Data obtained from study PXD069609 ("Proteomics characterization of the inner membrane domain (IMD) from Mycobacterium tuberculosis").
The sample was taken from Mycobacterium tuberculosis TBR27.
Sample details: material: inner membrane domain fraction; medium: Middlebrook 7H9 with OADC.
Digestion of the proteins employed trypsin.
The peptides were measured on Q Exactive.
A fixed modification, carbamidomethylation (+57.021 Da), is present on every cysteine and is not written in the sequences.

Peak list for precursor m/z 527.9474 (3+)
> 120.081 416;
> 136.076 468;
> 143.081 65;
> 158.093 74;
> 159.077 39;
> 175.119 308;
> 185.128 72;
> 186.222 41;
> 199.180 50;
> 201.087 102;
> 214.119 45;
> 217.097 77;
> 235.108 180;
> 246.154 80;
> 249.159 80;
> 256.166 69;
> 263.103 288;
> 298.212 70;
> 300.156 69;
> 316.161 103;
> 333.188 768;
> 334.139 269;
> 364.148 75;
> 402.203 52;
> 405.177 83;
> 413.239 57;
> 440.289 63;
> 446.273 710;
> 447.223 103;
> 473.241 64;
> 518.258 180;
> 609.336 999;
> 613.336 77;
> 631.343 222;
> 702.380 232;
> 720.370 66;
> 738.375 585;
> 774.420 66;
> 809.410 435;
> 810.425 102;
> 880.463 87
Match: FDALLAAAAEYISAR - 0.99
Elemental formula: C72H112N18O22; Calculated monoisotopic mass: 1580.8199 Da; Error: +0.3 ppm; Explained intensity: 91%
Peak annotations: F immonium = 120.08, Y immonium = 136.08, internal-AA = 143.08, y(1)-NH3 = 158.09, internal-SA = 159.08, y(1) = 175.12, internal-AL = 185.13, internal-AE = 201.09, internal-AAA = 214.12, a(2) = 235.11, y(2) = 246.15, internal-LAA = 256.17, b(2) = 263.10, internal-ALL = 298.21, internal-DAL = 300.16, y(3)-NH3 = 316.16, y(3) = 333.19, b(3) = 334.14, internal-AEY = 364.15, internal-DALL = 413.24, y(4) = 446.27, b(4) = 447.22, y(5) = 609.34, b(6)-H2O = 613.34, b(6) = 631.34, b(7) = 702.38, y(6)-H2O = 720.37, y(6) = 738.38, y(7) = 809.41, y(7) iso1 = 810.43, y(8) = 880.46